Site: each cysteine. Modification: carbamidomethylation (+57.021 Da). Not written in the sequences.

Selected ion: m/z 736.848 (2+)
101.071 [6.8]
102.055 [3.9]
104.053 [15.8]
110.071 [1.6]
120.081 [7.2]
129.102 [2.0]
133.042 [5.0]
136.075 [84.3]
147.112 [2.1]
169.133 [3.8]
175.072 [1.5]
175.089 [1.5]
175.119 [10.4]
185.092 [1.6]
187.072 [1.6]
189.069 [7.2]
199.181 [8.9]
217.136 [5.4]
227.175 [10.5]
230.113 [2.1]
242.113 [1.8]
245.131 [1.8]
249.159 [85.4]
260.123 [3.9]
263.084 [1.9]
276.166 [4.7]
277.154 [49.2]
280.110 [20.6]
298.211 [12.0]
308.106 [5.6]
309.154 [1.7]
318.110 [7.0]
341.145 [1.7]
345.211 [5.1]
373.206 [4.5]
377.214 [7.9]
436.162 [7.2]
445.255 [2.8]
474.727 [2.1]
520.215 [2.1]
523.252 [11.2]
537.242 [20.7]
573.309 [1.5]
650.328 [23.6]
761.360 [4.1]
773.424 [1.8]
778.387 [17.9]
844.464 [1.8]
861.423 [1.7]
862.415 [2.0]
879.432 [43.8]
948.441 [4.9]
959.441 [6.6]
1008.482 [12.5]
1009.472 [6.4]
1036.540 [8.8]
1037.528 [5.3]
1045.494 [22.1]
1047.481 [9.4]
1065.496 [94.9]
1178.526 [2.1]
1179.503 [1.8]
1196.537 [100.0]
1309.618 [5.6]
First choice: YLMGETQLCTTR
P(correct): 0.99
Modified residues: only the fixed ones | Elemental formula: C61H101N17O21S2 | Backbone bonds with an ion: 11 of 11 | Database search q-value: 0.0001 | Organism: Homo sapiens | Neutral mass: 1471.681 Da
Assignments: 101.071 -> Imm-Q | 102.055 -> Imm-E | 104.053 -> Imm-M | 133.042 -> Imm-C(cam) | 136.075 -> Imm-Y | 175.119 -> y1 | 187.072 -> int(GE) | 189.069 -> int(MG) | 217.136 -> int(LM-CO) | 230.113 -> int(TQ) | 245.131 -> int(LM) | 249.159 -> a2 | 276.166 -> y2 | 277.154 -> b2 | 318.110 -> int(MGE) | 377.214 -> y3 | 520.215 -> y4-NH3 | 537.242 -> y4 | 650.328 -> y5 | 761.360 -> y6-NH3 | 778.387 -> y6 | 861.423 -> y7-H2O | 879.432 -> y7 | 1008.482 -> y8 | 1047.481 -> y9-H2O | 1065.496 -> y9 | 1178.526 -> y10-H2O | 1196.537 -> y10 | 1309.618 -> y11

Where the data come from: Sample organism: Homo sapiens. Affinity-based chemoproteomics was used to find protein targets of the G9a/GLP inhibitor UNC0638 and its inactive control UNC0737. A biotinylated UNC0638 analogue on streptavidin beads enriched binders from MCF7 or PBMC lysates pre-incubated with DMSO, UNC0638 or UNC0737 as competitors. Lysates competed with 20 µM compound or DMSO, enriched on UNC0965 streptavidin beads, eluted, reduced, alkylated, precipitated, trypsin digested, SPE desalted; nano-UPLC EASY-spray C18, 60 min gradient, Q Exactive DDA top15 HCD, label-free quantification. Sample conditions: strain: peripheral blood mononuclear cells; material: whole cell lysate; extract: affinity pull-down on immobilised UNC0965 (biotinylated UNC0638). The peptides result from digestion with trypsin. Spectra from Q Exactive. Charge deconvolution was applied to those fragments whose charge was readable.